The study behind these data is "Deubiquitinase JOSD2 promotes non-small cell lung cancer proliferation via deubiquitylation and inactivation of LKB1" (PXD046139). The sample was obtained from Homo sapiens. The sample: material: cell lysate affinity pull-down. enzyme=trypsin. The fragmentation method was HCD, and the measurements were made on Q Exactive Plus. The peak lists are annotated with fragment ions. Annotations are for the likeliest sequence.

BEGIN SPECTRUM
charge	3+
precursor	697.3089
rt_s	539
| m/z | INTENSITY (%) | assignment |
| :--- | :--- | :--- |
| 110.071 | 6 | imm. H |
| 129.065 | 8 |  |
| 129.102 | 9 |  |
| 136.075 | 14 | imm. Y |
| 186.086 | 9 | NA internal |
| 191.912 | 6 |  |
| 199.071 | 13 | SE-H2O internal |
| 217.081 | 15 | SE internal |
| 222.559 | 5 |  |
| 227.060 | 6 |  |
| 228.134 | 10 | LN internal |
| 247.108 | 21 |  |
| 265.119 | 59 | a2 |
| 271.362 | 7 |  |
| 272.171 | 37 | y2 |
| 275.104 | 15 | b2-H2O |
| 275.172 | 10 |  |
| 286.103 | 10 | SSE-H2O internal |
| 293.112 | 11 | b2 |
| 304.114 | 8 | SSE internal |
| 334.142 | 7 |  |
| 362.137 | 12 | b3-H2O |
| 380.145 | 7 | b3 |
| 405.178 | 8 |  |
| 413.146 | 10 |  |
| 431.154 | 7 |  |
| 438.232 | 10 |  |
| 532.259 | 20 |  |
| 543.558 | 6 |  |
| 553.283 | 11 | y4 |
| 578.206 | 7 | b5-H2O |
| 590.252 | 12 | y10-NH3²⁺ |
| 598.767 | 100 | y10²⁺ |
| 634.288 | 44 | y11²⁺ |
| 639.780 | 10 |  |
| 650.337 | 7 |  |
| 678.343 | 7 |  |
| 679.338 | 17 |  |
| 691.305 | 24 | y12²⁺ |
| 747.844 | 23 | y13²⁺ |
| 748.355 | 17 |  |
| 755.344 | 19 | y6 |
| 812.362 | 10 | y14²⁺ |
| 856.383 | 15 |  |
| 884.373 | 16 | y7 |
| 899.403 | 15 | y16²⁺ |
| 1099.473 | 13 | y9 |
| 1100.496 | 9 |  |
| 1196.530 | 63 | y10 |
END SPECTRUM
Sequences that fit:
- EYSSELNAPSQESDSH(cam)PR	medium, 70%
Precursor neutral mass: 2088.905 Da